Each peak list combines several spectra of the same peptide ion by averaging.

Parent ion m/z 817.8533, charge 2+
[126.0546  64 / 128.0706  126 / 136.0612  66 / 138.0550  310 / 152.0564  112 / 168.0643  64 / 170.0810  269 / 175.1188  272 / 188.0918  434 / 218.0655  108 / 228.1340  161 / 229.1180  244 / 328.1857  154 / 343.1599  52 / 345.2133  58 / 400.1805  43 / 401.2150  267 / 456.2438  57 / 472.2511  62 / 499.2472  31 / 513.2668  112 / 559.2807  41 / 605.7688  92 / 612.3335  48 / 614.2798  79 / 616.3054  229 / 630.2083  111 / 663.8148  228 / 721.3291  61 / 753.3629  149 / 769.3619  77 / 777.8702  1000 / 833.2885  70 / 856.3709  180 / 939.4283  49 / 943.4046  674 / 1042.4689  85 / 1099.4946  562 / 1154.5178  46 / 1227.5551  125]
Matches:
#1 IDVQGVSC(+79.97)HGSAPER 99%
Explained intensity: 25%
From protein: Uncharacterized protein YgeY (ygeY, P65807)
Protein positions: 192-206
Order not shown by the fragments: I1-D2, S7-C8, P13-E14
Identified fragments:
m/z 175.1188: y1
m/z 401.2150: y3
m/z 229.1180: b2
m/z 616.3054: y6
m/z 328.1857: b3
m/z 753.3629: y7
m/z 513.2668: b5
m/z 472.2511: y4
m/z 456.2438: b4
m/z 343.1599: int(DVQ)
m/z 612.3335: b6
m/z 400.1805: int(DVQG)
m/z 559.2807: y5

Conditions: The origin of the sample is Escherichia coli. Fragmentation | HCD.